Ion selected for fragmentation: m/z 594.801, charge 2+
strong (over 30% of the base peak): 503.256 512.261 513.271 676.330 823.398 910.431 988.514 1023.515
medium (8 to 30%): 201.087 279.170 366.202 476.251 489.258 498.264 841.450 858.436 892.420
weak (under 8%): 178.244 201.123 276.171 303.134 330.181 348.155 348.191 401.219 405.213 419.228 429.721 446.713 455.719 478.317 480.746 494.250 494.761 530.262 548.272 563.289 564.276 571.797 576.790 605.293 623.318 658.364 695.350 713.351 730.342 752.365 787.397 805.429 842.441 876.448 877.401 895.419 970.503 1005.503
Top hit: AEFKEAFSLF
Reliability: high
PTMs: none
Intensity explained: 82%
Backbone bonds with an ion: 8 of 9
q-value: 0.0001
Protein match: Calmodulin-1 (CALM1, P0DP23)
Species: Homo sapiens
Precursor neutral mass: 1187.587 Da
Order not shown by the fragments: A1-E2
Fragment matches:
279.170 y2
366.202 y3
513.271 y4
713.351 y6
841.450 y7
988.514 y8
494.761 y8++
201.087 b2
348.155 b3
476.251 b4
605.293 b5
676.330 b6
823.398 b7
910.431 b8
455.719 b8++
1023.515 b9
512.261 b9++
348.191 y3-H2O
970.503 y8-H2O
892.420 b8-H2O
446.713 b8-H2O++
1005.503 b9-H2O
503.256 b9-H2O++
201.123 int SL
276.171 int FK
405.213 int EFK
419.228 int AFSL

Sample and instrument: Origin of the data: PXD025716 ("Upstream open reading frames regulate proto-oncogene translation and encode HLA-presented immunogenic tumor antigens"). The specimen is from Homo sapiens. Sample conditions: material: CD34-enriched hematopoietic progenitor cells from mobilized blood; clinical group: benign (no hematological malignancy); extract: HLA class I peptides (W6/32 immunoaffinity); method: nano-LC-MS/MS, Orbitrap Fusion Lumos, CID, positive. The analysis was done without digesting the sample with a protease. Ion dissociation was performed by CID.